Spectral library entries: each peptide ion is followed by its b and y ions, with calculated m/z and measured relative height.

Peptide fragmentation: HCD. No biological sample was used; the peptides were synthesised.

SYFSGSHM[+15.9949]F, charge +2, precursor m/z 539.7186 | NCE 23
166.086;2 y1
251.103;52 b2
313.122;2 y2
398.171;15 b3
414.671;24 y7++
450.181;3 y3
485.203;5 b4
496.203;4 y8++
537.213;3 y4
594.234;20 y5
681.266;53 y6
828.334;100 y7

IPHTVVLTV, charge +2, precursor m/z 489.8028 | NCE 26
110.071;2 H immonium
118.086;43 y1
211.144;4 b2
219.134;100 y2
324.197;3 b6++
332.218;5 y3
348.203;4 b3
380.739;3 b7++
431.263;9 b8++
449.251;4 b4
548.319;15 b5
647.388;71 b6
760.472;73 b7
861.519;24 b8
865.514;2 y8

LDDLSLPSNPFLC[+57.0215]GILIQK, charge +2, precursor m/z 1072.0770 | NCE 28
147.113;1 y1
229.118;3 b2
275.171;8 y2
344.145;18 b3
388.255;7 y3
457.229;7 b4
501.340;9 y4
544.261;21 b5
657.345;21 b6
671.445;7 y6
743.908;32 y13++
800.450;13 y14++
831.476;11 y7
900.508;1 y16++
944.560;5 y8
955.473;2 b9
1188.681;33 y10
1302.724;6 y11
1389.756;4 y12
1486.809;100 y13
1599.893;5 y14
1686.925;2 y15

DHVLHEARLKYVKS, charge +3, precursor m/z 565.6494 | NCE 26
106.050;11 y1
234.145;32 y2
253.093;98 b2
333.213;2 y3
352.162;47 b3
465.246;13 b4
482.801;45 y8++
496.277;4 y4
600.336;11 b10++
602.305;4 b5
615.851;36 y10++
672.393;74 y11++
681.867;19 b11++
721.928;100 y12++
731.402;45 b12++
795.449;4 b13++

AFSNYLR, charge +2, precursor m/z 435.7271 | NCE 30
175.119;39 y1
219.113;15 b2
288.203;10 y2
306.145;1 b3
451.266;14 y3
565.309;20 y4
652.341;100 y5
799.410;6 y6

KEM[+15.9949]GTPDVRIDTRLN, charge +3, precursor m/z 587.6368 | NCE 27
133.061;2 y1
493.791;100 y8++
503.294;6 y4
563.249;2 b5
599.831;2 y10++
629.808;5 b11++
678.865;3 y12++
752.383;5 y13++
775.329;31 b7
816.904;9 y14++

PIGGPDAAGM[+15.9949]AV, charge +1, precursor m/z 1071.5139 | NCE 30
211.144;11 b2
268.166;12 b3
325.187;23 b4
336.159;8 y3
422.240;10 b5
464.217;8 y5
537.267;100 b6
608.304;57 b7
679.341;57 b8
736.362;13 b9
747.334;36 y8
804.356;19 y9
861.377;26 y10
883.398;44 b10

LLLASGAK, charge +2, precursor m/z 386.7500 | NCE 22
227.175;37 b2
273.666;2 y6++
275.171;1 y3
330.208;2 y7++
340.259;2 b3
362.203;5 y4
433.241;17 y5
546.325;100 y6
659.409;14 y7

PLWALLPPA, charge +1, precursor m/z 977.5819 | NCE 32
187.108;17 y2
211.144;20 b2
284.160;62 y3
397.223;34 b3
468.261;100 b4
581.345;64 b5
694.429;18 b6
791.481;2 b7

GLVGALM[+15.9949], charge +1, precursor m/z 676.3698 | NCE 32
166.053;76 y1
171.113;9 b2
270.181;6 b3
279.137;100 y2
327.203;10 b4
350.174;14 y3
398.240;42 b5
407.196;27 y4
506.264;19 y5
511.324;9 b6
619.348;1 y6

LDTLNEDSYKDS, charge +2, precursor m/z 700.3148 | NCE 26
106.050;5 y1
221.077;25 y2
229.118;71 b2
330.166;74 b3
349.172;48 y3
443.250;10 b4
479.193;3 y8++
512.235;17 y4
535.735;3 y9++
557.293;9 b5
586.259;20 y10++
599.267;26 y5
643.773;2 y11++
647.794;20 b11++
686.336;7 b6
714.294;41 y6
801.362;5 b7
843.337;33 y7
888.395;3 b8
957.380;100 y8
1051.458;6 b9
1070.464;30 y9
1171.511;42 y10
1179.553;3 b10
1286.538;25 y11
1294.580;2 b11

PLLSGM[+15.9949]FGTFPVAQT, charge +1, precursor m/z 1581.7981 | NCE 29
211.144;7 b2
248.124;3 y2
319.161;5 y3
324.228;10 b3
411.260;13 b4
468.282;6 b5
515.282;85 y5
615.317;27 b6
662.351;39 y6
762.385;38 b7
763.398;3 y7
819.407;15 b8
820.420;8 y8
920.455;44 b9
967.488;21 y9
1067.523;100 b10
1114.524;3 y10
1164.576;8 b11
1171.545;5 y11
1258.577;4 y12
1263.644;42 b12
1334.681;21 b13
1371.661;2 y13
1462.740;18 b14

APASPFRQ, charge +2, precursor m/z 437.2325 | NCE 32
147.076;1 y1
169.097;49 b2
240.134;8 b3
274.153;11 y4++
303.178;2 y2
317.669;2 y5++
327.166;4 b4
401.714;29 y7++
450.246;5 y3
547.299;62 y4
634.331;78 y5
705.368;100 y6
802.421;13 y7